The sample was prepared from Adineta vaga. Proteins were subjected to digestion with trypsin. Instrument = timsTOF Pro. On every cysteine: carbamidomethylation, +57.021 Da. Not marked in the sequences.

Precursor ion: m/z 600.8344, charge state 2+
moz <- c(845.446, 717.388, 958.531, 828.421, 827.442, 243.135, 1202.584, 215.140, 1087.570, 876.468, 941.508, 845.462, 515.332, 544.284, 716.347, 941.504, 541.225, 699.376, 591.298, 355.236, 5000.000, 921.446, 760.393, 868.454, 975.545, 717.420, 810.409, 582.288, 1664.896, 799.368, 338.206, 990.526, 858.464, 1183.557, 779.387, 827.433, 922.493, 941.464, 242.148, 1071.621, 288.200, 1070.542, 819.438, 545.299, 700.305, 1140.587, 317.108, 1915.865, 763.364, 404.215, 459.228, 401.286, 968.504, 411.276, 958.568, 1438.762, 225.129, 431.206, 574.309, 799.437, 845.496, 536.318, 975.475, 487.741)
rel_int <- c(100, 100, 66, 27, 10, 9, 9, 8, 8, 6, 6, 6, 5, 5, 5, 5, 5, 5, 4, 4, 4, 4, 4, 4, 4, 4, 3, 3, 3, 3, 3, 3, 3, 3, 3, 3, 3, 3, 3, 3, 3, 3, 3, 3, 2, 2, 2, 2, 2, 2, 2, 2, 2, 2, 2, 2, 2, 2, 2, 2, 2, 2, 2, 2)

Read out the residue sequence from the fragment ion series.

The precursor sits at m/z 600.8344 with charge 2+, so the neutral mass is 1199.654 Da.

The y-ion series, read from the C-terminus, with a start of 19.018 (water plus a proton):
y2 288.200: +269.182 = a gap that fits L/I + R (order open)
y3 401.286: +113.086 = L/I
y4 515.332: +114.046 = N
y6 717.388: +202.056 = a gap that fits D + S (order open)
y7 845.446: +128.058 = Q
y8 958.531: +113.085 = L/I
y9 1071.621: +113.090 = L/I
Interval from the last y ion to the full peptide (MH+): 129.04 = E

Together the steps give ELLQ[202.056 Da]NL[269.182 Da], with each open stretch written as its mass. I and L are not distinguished.

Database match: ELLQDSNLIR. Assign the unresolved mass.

202.056: DS, 202.059 by calculation
269.182: IR, 269.185 by calculation
Total: 1199.651 Da calculated, 1199.654 Da from the precursor.

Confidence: confident, 99%
Peak identities: 288.200 -> y2, 401.286 -> y3, 515.332 -> y4, 717.388 -> y6, 845.446 -> y7, 958.531 -> y8, 1071.621 -> y9, 536.318 -> y9++, 243.135 -> b2, 699.376 -> y6-H2O, 827.433 -> y7-H2O, 828.421 -> y7-NH3, 941.504 -> y8-NH3, 338.206 -> b3-H2O, 582.288 -> b5-NH3, 215.140 -> a2, 242.148 -> internal LQ, 317.108 -> internal DSN, 355.236 -> internal LLQ